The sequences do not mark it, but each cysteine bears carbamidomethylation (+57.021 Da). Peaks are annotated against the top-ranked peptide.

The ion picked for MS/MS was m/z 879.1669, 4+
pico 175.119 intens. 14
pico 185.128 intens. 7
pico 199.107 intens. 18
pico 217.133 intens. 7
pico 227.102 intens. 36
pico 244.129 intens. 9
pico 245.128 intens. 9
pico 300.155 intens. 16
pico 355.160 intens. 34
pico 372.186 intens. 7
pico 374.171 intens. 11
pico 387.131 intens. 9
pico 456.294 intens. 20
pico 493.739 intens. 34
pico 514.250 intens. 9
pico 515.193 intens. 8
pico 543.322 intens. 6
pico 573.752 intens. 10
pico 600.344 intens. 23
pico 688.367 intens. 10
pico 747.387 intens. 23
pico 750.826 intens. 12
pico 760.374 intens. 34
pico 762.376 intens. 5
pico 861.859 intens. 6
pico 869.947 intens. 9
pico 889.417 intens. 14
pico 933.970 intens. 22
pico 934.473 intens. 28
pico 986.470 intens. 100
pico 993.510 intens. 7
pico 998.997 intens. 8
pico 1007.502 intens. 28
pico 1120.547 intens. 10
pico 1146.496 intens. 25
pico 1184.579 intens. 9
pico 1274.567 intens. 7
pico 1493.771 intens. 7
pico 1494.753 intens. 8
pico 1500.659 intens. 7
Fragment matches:
| m/z | ion |
|---|---|
| 175.119 | y1 +R |
| 456.294 | y4 +PAI |
| 543.322 | y5 +S |
| 600.344 | y6 +G |
| 760.374 | y7 +C |
| 889.417 | y8 +E |
| 986.470 | y9 +P |
| 493.739 | y9++ |
| 1146.496 | y10 +C |
| 573.752 | y10++ |
| 1274.567 | y11 +Q |
| 1500.659 | y13 +PE |
| 750.826 | y13++ |
| 185.128 | b2 +IA |
| 300.155 | b3 +D |
| 514.250 | b5 +VD |
| 1493.771 | b14 |
| 747.387 | b14++ |
| 933.970 | b17++ +PFE |
| 1007.502 | b18++ +F |
| 1120.547 | b20++ +PE |
| 1184.579 | b21++ +Q |
| 998.997 | b18-NH3++ |
| 199.107 | int. PE-CO |
| 217.133 | int. PF-CO |
| 227.102 | int. PE |
| 245.128 | int. PF |
| 355.160 | int. PEQ |
| 374.171 | int. PFE |
| 387.131 | int. CPE |
| 515.193 | int. PEQC |
| 934.473 | b17++ 13C |
Candidates, best first:
#1 IADVDLNKRPEGANPFEFPEQCPECGSPAIR: very strong, 99%
Modified residues: only the fixed ones | Calculated monoisotopic mass: 3512.6453 Da | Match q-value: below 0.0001 | From protein: DNA ligase (ligA, Q5LST6) | Species: Ruegeria pomeroyi | Neutral mass: 3512.638 Da | Stretches of unproven order: I1-A2, V4-D5, L6-N14, P15-E17, P19-E20, P28-I30

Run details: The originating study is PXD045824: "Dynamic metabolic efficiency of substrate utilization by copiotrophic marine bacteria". Organisms in this study: Alteromonas macleodii and Ruegeria pomeroyi DSS-3. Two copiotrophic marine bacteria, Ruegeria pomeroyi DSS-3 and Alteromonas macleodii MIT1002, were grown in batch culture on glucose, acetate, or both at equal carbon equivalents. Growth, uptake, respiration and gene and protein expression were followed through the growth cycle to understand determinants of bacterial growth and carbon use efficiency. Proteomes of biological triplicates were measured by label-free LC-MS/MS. The sample: strain: DSS-3; material: cells; medium: acetate. Protease used: trypsin. Spectra from Orbitrap Fusion.